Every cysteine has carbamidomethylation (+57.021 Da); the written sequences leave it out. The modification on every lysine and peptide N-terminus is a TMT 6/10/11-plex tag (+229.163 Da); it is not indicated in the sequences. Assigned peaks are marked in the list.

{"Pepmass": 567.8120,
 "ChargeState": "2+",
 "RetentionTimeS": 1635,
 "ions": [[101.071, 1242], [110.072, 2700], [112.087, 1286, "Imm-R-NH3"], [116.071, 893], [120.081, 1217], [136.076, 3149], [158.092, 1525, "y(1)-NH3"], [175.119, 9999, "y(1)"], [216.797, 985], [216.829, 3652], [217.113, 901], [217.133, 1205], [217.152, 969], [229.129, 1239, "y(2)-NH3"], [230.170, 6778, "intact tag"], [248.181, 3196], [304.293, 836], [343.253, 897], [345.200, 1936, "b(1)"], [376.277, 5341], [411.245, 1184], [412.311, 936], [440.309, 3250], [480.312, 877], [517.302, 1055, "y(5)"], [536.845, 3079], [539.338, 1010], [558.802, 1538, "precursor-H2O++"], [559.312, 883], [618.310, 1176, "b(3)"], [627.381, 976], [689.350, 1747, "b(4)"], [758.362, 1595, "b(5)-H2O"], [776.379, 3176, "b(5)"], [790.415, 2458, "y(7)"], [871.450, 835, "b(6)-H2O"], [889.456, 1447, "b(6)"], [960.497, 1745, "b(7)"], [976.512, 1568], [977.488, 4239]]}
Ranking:
* DCLASIAR (almost certain)
Mass error: +2.5 ppm
Matched intensity: 47%
Backbone bonds with an ion: 6 of 7
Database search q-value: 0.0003
Protein match: Tubulin tyrosine ligase like 12 (Ttll12, D4A1Q9)
Position in protein: 413-420
Neutral mass: 1133.609 Da
Order not fixed by the main ion series: C2-L3

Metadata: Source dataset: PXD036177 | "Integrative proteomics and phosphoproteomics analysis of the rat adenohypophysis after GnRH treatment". The material is from Rattus norvegicus. The sample: material: adenohypophysis; multiplexed conditions: negative control and GnRH (gonadorelin) treated. Protease for the digest: trypsin. The spectra come from Q Exactive HF, and fragmentation was by HCD.